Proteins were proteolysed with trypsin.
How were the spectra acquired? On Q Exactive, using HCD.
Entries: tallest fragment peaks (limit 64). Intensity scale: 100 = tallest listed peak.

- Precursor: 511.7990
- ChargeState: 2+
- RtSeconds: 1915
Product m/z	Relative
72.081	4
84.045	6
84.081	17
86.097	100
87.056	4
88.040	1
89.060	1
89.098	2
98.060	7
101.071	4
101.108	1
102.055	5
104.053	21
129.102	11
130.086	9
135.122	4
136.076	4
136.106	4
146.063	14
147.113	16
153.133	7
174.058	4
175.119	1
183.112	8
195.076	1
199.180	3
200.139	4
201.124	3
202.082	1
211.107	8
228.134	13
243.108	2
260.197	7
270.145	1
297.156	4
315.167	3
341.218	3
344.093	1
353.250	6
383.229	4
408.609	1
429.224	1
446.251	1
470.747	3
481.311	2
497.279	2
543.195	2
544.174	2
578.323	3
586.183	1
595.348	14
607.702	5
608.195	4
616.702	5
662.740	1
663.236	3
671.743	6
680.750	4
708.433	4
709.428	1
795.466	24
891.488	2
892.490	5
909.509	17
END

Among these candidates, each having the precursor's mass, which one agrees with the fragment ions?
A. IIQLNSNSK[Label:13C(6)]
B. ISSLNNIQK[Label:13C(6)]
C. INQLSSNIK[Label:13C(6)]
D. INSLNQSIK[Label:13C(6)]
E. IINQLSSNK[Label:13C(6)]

INSLNQSIK[Label:13C(6)] (D).

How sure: 99%
Fragment annotation: immonium Q-NH3 = 84.05; immonium L/I = 86.10; immonium N = 87.06; immonium Q = 101.07; y1-H2O = 135.12; y1-NH3 = 136.11; y1 = 153.13; internal-SL-H2O = 183.11; a2 = 200.14; internal-SL = 201.12; internal-NS = 202.08; b2-NH3 = 211.11; b2 = 228.13; internal-NQ = 243.11; b3-H2O = 297.16; b3 = 315.17; y3 = 353.25; y8-H2O²⁺ = 446.25; y4 = 481.31; y5-NH3 = 578.32; y5 = 595.35; y6 = 708.43; y7 = 795.47; y8-H2O = 891.49; y8-NH3 = 892.49; y8 = 909.51